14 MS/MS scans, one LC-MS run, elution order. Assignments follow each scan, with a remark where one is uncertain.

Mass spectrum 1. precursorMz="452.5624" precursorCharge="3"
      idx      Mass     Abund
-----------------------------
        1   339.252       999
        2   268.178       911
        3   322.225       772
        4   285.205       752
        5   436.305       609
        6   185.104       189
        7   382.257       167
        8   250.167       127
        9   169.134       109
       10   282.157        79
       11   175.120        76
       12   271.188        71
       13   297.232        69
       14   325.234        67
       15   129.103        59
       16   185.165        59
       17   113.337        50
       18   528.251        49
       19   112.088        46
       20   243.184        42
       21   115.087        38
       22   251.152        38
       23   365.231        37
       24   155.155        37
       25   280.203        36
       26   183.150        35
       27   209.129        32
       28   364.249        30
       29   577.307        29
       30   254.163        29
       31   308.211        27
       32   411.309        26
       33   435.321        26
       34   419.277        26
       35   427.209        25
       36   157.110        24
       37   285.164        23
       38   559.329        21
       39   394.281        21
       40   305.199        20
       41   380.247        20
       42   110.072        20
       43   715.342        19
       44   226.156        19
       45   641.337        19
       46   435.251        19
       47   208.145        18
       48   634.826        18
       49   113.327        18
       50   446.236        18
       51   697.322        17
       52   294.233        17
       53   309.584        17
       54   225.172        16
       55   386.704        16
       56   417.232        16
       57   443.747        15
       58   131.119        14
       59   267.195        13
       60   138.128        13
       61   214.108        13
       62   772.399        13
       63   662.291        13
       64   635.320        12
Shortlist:
1. SDGRPTTITHDR, more likely than not
What each peak is:
- immonium H, 110.072
- immonium R-NH3, 112.088
- y1-H2O, 157.110
- y1, 175.120
- y3²⁺, 214.108
- y3, 427.209
- y4, 528.251
- y10²⁺, 577.307
- y11²⁺, 634.826
- y5, 641.337
- b7-H2O, 697.322
- b7, 715.342

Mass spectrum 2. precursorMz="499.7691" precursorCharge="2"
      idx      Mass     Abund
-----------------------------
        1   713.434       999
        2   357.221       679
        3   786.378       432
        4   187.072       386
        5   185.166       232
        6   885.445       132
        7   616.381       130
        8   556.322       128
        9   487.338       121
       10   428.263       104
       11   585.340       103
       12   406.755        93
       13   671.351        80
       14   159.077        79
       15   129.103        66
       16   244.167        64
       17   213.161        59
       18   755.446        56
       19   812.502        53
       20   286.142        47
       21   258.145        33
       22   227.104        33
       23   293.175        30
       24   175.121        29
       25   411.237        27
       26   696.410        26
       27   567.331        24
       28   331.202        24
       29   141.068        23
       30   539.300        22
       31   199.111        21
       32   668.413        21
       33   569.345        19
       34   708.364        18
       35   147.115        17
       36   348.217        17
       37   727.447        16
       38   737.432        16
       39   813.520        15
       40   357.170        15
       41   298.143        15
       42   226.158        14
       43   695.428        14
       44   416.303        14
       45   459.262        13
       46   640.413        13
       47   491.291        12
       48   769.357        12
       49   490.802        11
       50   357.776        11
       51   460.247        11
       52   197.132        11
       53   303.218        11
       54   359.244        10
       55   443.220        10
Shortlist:
1. IVDDQPGVR, almost certain
PTMs: none
What each peak is:
- y1, 175.121
- a2, 185.166
- b2, 213.161
- y4-NH3, 411.237
- y4, 428.263
- b4, 443.220
- y5-NH3, 539.300
- y5, 556.322
- y6, 671.351
- y7-NH3, 769.357
- y7, 786.378
- y8, 885.445

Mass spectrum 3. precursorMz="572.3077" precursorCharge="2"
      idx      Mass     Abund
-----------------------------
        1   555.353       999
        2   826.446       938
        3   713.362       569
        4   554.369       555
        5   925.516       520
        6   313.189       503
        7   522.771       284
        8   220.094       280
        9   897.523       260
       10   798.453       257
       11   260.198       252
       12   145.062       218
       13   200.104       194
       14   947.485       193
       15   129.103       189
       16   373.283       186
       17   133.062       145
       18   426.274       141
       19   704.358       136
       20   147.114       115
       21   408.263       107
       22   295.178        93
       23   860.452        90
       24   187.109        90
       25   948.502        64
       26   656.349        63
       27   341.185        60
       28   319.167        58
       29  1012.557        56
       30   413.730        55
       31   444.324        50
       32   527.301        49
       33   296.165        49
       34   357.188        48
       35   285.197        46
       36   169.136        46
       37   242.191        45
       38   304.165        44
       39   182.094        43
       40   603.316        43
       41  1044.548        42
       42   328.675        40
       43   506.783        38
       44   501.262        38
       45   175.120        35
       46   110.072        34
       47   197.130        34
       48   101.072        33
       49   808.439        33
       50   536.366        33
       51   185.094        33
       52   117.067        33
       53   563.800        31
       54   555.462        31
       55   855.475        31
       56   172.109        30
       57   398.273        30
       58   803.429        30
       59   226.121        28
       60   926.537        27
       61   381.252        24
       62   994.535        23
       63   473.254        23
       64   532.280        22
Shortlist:
1. VPSGVTAVEER, highly likely
PTMs: none
What each peak is:
- a2, 169.136
- y1, 175.120
- b2, 197.130
- y2, 304.165
- a4, 313.189
- b4, 341.185
- y10²⁺, 522.771
- y4, 532.280
- p-NH3²⁺, 563.800
- y5, 603.316
- y6, 704.358
- y7, 803.429
- y8, 860.452
- y9, 947.485
- y10, 1044.548

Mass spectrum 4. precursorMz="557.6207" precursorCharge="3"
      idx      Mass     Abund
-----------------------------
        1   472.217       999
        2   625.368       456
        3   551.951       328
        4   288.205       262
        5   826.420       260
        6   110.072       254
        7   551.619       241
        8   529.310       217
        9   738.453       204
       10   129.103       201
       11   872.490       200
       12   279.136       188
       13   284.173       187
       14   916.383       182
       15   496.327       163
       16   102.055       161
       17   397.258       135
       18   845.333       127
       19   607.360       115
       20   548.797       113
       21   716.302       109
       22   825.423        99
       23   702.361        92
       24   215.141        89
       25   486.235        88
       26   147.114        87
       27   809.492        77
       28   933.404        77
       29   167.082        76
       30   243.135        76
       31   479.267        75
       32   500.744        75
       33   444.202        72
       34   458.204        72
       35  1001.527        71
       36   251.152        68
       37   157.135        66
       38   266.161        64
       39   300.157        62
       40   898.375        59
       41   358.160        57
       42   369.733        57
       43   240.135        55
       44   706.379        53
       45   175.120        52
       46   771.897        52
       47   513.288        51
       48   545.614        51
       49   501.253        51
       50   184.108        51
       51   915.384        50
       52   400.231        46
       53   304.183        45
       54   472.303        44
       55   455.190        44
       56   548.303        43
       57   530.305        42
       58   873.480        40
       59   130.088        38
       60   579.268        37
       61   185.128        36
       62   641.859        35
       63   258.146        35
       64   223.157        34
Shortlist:
1. QMEKTDEAIEVLHK, almost certain
PTMs: none
What each peak is:
- immonium E, 102.055
- immonium H, 110.072
- y1-H2O, 129.103
- y1-NH3, 130.088
- y1, 147.114
- int AI-CO, 157.135
- int AI, 185.128
- int IE-CO, 215.141
- int LH-CO, 223.157
- int EK-H2O, 240.135
- int IE, 243.135
- int LH, 251.152
- int EK, 258.146
- y2-H2O, 266.161
- y2, 284.173
- y5-H2O²⁺, 304.183
- b6-H2O²⁺, 358.160
- y6²⁺, 369.733
- y3, 397.258
- b8-H2O²⁺, 458.204
- int EVLH, 479.267
- y4, 496.327
- p-H2O³⁺, 551.619
- p-NH3³⁺, 551.951
- b10-H2O²⁺, 579.268
- y5-H2O, 607.360
- y5, 625.368
- y11²⁺, 641.859
- y12²⁺, 706.379
- b6-NH3, 716.302
- y6, 738.453
- y13²⁺, 771.897
- y7, 809.492
- b7-NH3, 845.333
- b8-H2O, 915.384
- b8-NH3, 916.383
- b8, 933.404

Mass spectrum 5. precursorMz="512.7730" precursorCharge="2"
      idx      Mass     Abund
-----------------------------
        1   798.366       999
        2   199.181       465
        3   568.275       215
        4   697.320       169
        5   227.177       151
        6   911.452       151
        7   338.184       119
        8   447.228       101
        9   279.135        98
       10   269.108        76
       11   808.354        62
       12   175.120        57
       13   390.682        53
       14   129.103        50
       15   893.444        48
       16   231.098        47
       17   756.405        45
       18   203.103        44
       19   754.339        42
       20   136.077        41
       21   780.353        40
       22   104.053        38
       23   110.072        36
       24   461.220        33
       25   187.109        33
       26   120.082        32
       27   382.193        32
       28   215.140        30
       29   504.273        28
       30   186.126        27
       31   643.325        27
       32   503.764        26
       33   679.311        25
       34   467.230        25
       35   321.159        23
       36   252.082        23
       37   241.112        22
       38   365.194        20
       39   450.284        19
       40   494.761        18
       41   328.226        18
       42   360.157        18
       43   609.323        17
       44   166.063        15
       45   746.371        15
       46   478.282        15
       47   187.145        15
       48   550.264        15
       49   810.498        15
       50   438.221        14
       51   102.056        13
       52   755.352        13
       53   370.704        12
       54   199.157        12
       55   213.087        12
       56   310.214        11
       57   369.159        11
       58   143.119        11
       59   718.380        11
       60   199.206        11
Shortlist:
1. LLTETEYR, almost certain
PTMs: none
What each peak is:
- immonium E, 102.056
- immonium Y, 136.077
- y1, 175.120
- int LT-CO, 187.145
- a2, 199.181
- int TE-CO, 203.103
- int TE-H2O, 213.087
- int LT, 215.140
- b2, 227.177
- int TE, 231.098
- b3-H2O, 310.214
- y2-NH3, 321.159
- b3, 328.226
- y2, 338.184
- y6-H2O²⁺, 390.682
- y7-H2O²⁺, 447.228
- y3, 467.230
- p-H2O²⁺, 503.764
- y4-H2O, 550.264
- y4, 568.275
- y5-H2O, 679.311
- y5, 697.320
- y6-H2O, 780.353
- y6, 798.366
- y7-H2O, 893.444
- y7, 911.452

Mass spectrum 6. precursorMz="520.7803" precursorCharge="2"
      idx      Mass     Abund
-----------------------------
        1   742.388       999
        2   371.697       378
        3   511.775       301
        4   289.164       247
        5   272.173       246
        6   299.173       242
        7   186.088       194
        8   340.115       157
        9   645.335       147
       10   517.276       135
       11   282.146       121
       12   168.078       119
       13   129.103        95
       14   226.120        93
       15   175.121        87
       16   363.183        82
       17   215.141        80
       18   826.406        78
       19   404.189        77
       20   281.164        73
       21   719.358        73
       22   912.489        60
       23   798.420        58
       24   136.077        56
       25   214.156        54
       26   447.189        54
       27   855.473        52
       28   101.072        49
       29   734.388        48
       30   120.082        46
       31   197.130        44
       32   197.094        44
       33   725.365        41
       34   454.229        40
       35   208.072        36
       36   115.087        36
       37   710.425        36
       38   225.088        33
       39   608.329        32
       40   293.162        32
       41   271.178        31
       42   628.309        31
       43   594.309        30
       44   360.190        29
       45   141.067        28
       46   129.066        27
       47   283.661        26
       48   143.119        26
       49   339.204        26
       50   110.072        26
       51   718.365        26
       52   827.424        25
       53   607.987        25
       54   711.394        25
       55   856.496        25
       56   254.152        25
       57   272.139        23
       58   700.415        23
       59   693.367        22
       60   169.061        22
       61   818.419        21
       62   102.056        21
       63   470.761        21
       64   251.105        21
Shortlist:
1. QGLPQIN(+0.98)NR, almost certain
PTMs: deamidation on N7
What each peak is:
- a1, 101.072
- b2-H2O, 168.078
- b2-NH3, 169.061
- y1, 175.121
- b2, 186.088
- int PQ, 226.120
- a3, 271.178
- y2-NH3, 272.139
- b3-H2O, 281.164
- b3-NH3, 282.146
- y2, 289.164
- b3, 299.173
- int LPQ, 339.204
- y6-NH3²⁺, 363.183
- y6²⁺, 371.697
- y3, 404.189
- int PQIN(+0.98), 454.229
- p-H2O²⁺, 511.775
- y4, 517.276
- y5-NH3, 628.309
- y5, 645.335
- y6-NH3, 725.365
- b7-H2O, 734.388
- y6, 742.388
- y7, 855.473
- y8, 912.489

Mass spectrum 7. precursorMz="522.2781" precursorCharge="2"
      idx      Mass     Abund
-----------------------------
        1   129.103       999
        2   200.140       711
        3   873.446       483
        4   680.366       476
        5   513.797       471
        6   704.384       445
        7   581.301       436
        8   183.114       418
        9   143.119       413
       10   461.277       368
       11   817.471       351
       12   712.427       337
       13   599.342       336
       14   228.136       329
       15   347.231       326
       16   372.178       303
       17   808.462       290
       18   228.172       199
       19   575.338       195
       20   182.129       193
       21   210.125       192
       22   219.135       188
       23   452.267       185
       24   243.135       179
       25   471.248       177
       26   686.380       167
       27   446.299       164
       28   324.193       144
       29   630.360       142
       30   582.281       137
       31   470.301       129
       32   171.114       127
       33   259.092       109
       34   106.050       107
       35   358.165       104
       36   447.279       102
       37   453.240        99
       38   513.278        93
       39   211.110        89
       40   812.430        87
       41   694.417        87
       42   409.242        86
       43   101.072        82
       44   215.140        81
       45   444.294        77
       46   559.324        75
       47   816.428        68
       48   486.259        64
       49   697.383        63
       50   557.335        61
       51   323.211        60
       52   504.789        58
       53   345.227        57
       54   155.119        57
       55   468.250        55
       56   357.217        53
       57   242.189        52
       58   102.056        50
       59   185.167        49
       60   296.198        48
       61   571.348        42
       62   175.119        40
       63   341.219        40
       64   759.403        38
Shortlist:
1. GIGGEADVLGR, highly likely
PTMs: none
What each peak is:
- immonium E, 102.056
- a2, 143.119
- b2, 171.114
- y1, 175.119
- a3, 200.140
- b3-H2O, 210.125
- b3, 228.136
- y3, 345.227
- y4, 444.294
- p-H2O²⁺, 513.278
- y5, 559.324
- y6, 630.360
- y7, 759.403
- b9, 812.430
- y8, 816.428
- y9, 873.446

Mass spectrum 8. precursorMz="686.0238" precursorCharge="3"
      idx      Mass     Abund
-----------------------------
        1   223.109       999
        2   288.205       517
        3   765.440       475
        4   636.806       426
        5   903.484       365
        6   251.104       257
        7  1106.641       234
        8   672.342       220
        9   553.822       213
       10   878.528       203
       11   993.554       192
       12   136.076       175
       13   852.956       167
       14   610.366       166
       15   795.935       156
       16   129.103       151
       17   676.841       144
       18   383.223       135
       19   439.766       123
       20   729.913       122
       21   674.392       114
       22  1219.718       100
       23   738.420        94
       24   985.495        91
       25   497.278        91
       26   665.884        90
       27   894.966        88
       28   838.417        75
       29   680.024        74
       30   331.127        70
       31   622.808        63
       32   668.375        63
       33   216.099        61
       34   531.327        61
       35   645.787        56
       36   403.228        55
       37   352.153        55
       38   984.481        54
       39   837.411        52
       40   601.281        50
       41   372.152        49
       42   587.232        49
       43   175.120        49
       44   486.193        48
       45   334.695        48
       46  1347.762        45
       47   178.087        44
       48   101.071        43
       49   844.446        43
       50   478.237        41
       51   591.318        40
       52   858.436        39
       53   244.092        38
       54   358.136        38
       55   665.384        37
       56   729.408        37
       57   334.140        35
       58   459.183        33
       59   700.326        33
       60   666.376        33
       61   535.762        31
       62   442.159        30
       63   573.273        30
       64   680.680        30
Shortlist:
1. SYTNDQQILDLPHKDLR, almost certain
PTMs: none
What each peak is:
- immonium Q, 101.071
- immonium Y, 136.076
- y1, 175.120
- int TN, 216.099
- a2, 223.109
- int DQ, 244.092
- b2, 251.104
- y2, 288.205
- int TND, 331.127
- b3-H2O, 334.140
- y5²⁺, 334.695
- b3, 352.153
- int NDQ, 358.136
- int DQQ, 372.152
- y6²⁺, 383.223
- y3, 403.228
- y7²⁺, 439.766
- int TNDQ, 459.183
- int NDQQ, 486.193
- y8²⁺, 497.278
- y4, 531.327
- y9²⁺, 553.822
- y10²⁺, 610.366
- y11-H2O²⁺, 665.384
- y11-NH3²⁺, 665.884
- y5, 668.375
- y11²⁺, 674.392
- p-H2O³⁺, 680.024
- y12-H2O²⁺, 729.408
- y12-NH3²⁺, 729.913
- y12²⁺, 738.420
- y6, 765.440
- y13²⁺, 795.935
- y14-NH3²⁺, 844.446
- y14²⁺, 852.956
- y7, 878.528
- y15-NH3²⁺, 894.966
- y15²⁺, 903.484
- y8, 993.554
- y9, 1106.641
- y10, 1219.718
- y11, 1347.762

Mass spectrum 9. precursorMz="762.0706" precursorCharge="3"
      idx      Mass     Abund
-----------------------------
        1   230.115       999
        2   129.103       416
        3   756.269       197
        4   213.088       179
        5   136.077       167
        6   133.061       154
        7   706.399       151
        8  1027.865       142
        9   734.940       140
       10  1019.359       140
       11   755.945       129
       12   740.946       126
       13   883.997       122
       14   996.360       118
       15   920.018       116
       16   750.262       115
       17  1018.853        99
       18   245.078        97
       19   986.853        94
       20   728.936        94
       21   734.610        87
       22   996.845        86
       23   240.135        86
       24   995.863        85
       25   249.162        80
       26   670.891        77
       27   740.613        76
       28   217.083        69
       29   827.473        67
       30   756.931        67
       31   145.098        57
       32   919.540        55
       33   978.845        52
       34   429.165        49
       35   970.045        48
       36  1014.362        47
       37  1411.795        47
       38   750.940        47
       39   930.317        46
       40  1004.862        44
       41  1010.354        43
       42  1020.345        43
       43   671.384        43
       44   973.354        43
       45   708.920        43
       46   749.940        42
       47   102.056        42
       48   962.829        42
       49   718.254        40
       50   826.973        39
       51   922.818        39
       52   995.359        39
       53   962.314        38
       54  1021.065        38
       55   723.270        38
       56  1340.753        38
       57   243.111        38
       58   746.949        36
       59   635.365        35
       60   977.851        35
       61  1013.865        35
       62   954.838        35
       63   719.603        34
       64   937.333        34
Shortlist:
1. DETTANQIAAGEVVERPASVVK, highly likely
PTMs: none
What each peak is:
- immonium E, 102.056
- y1-H2O, 129.103
- a2, 217.083
- b2, 245.078
- b4-H2O, 429.165
- y12²⁺, 635.365
- y13²⁺, 670.891
- y14²⁺, 706.399
- y16²⁺, 826.973
- y16²⁺ isotope, 827.473
- y17²⁺, 883.997
- y19²⁺, 970.045
- y13, 1340.753
- y14, 1411.795

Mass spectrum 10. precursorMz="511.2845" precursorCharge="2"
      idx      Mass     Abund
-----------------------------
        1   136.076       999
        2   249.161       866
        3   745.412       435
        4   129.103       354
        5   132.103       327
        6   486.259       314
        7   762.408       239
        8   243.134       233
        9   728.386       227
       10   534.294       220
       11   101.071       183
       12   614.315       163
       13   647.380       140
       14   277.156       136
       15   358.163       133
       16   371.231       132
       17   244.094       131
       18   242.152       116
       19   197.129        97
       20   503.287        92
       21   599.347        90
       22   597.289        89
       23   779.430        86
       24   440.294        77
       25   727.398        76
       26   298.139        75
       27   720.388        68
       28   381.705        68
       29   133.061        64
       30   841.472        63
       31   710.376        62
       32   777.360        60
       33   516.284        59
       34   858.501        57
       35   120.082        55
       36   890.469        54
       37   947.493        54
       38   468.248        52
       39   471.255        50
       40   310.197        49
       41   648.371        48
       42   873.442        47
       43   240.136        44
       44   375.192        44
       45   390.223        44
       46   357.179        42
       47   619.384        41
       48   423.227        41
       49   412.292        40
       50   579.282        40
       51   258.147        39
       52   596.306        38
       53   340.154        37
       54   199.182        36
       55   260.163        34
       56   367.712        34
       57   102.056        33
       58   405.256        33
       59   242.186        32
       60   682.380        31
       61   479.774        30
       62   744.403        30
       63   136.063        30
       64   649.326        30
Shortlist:
1. YIKEIDQL, almost certain
PTMs: none
What each peak is:
- immonium Q, 101.071
- immonium E, 102.056
- y1, 132.103
- immonium Y, 136.076
- int KE-H2O, 240.136
- y2-H2O, 242.152
- int IK, 242.186
- y2-NH3, 243.134
- int DQ, 244.094
- a2, 249.161
- int KE, 258.147
- y2, 260.163
- b2, 277.156
- y3-H2O, 357.179
- y3-NH3, 358.163
- int IKE, 371.231
- y3, 375.192
- b6²⁺, 381.705
- b3, 405.256
- y4-NH3, 471.255
- int KEID, 486.259
- b4-H2O, 516.284
- b4, 534.294
- a5, 619.384
- b5, 647.380
- y6-H2O, 727.398
- y6-NH3, 728.386
- b6-H2O, 744.403
- y6, 745.412
- b6, 762.408
- y7-NH3, 841.472
- y7, 858.501
- b7-NH3, 873.442
- b7, 890.469

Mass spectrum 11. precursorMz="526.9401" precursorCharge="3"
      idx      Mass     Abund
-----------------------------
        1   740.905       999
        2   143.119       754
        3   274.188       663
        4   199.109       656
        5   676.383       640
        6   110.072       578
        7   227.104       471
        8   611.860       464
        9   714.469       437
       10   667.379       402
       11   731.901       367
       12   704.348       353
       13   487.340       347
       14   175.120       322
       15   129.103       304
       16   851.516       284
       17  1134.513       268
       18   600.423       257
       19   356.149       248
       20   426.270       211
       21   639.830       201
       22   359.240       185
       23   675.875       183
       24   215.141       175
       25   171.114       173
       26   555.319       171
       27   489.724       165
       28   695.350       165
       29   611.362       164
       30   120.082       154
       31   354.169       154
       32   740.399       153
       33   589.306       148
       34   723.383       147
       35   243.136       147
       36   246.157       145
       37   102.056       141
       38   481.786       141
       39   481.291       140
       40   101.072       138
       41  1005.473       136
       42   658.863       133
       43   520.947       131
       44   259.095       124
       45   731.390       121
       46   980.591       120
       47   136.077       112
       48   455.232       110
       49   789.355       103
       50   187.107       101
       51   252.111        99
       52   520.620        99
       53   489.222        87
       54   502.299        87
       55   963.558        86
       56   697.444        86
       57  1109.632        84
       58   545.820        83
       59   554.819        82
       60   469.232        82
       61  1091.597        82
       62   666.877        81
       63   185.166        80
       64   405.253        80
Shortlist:
1. GIETGEFRADLDVR picked at isotope +1, highly likely
PTMs: none
What each peak is:
- immonium E, 102.056
- immonium F, 120.082
- a2, 143.119
- b2, 171.114
- y1, 175.120
- y4-NH3²⁺, 243.136
- y2, 274.188
- y4, 502.299
- y10²⁺, 589.306
- y11²⁺, 639.830
- y12-H2O²⁺, 695.350
- y12²⁺, 704.348

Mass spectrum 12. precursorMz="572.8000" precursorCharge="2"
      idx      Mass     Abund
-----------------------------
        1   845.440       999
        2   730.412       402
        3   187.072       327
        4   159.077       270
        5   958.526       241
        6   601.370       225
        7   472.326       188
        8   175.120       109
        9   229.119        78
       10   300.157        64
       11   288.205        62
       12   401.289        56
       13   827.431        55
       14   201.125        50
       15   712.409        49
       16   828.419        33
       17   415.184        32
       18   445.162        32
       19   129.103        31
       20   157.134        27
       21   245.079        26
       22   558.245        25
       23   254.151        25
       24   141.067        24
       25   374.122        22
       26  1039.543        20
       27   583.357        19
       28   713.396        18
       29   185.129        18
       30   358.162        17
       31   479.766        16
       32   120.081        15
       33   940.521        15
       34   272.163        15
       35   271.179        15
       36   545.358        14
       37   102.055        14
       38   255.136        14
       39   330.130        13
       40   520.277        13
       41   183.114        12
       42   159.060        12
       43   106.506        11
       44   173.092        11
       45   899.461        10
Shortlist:
1. DALDEEALIR, almost certain
PTMs: none
What each peak is:
- immonium E, 102.055
- int AL-CO, 157.134
- a2, 159.077
- y1, 175.120
- int AL, 185.129
- b2, 187.072
- int LD-CO, 201.125
- int LD, 229.119
- int DE, 245.079
- y2-NH3, 271.179
- a3, 272.163
- y2, 288.205
- b3, 300.157
- int EEA, 330.130
- int LDE, 358.162
- int DEE, 374.122
- y3, 401.289
- b4, 415.184
- int DEEA, 445.162
- y4, 472.326
- y8²⁺, 479.766
- y5-H2O, 583.357
- y5, 601.370
- y6-H2O, 712.409
- y6, 730.412
- y7-H2O, 827.431
- y7-NH3, 828.419
- y7, 845.440
- y8-H2O, 940.521
- y8, 958.526

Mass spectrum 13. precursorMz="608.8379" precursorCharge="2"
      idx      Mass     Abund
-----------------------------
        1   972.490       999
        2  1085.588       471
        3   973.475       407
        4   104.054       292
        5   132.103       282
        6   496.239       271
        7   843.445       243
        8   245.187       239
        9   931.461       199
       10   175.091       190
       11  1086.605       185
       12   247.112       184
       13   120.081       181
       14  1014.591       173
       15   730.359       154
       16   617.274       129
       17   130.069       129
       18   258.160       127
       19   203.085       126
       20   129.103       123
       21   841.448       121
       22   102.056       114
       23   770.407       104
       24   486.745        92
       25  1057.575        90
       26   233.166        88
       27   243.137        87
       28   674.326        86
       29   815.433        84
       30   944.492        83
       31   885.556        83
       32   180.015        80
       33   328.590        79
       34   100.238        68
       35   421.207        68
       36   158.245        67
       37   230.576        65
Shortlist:
1. MAEERIIELL, almost certain
PTMs: none
What each peak is:
- immonium E, 102.056
- immonium M, 104.054
- y1, 132.103
- a2, 175.091
- b2, 203.085
- int IE, 243.137
- y2, 245.187
- b8²⁺, 486.745
- b5, 617.274
- b6, 730.359
- b7, 843.445
- y7, 885.556
- a8, 944.492
- b8, 972.490
- y8, 1014.591

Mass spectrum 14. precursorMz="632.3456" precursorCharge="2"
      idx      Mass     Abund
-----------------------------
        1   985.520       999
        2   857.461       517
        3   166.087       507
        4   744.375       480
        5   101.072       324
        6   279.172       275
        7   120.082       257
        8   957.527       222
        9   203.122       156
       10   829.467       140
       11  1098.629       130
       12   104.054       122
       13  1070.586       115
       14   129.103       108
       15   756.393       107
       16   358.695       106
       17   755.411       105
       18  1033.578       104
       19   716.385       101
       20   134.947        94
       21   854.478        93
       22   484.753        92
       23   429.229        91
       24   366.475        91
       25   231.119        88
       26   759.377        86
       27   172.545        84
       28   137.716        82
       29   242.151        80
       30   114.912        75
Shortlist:
1. MVERDILQLF, almost certain
PTMs: none
What each peak is:
- immonium Q, 101.072
- immonium M, 104.054
- immonium F, 120.082
- y1, 166.087
- a2, 203.122
- b2, 231.119
- int LQ, 242.151
- y2, 279.172
- b7²⁺, 429.229
- b8-NH3²⁺, 484.753
- a6, 716.385
- b6, 744.375
- a7, 829.467
- b7, 857.461
- a8, 957.527
- b8, 985.520
- y8, 1033.578

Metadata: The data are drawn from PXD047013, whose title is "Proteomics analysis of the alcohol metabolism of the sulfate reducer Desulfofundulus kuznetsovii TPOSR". The sample analysed here came from Desulfofundulus sp. TPOSR. The study asks which enzymes a newly isolated thermophilic sulfate reducer uses to oxidise methanol, since its methyl transferase operon is incomplete. Cells were grown with sulfate and methanol, ethanol or lactate as electron donor, in medium with or without cobalt and vitamin B12, and whole-cell proteomes were compared by label-free quantification. Sample details: strain: TPOSR (DSM 110707); genome: GCF_011393055.1; material: cells; time: mid-exponential phase. Peptides were produced with trypsin as the protease. Spectra from Orbitrap Exploris 480, fragmentation method HCD.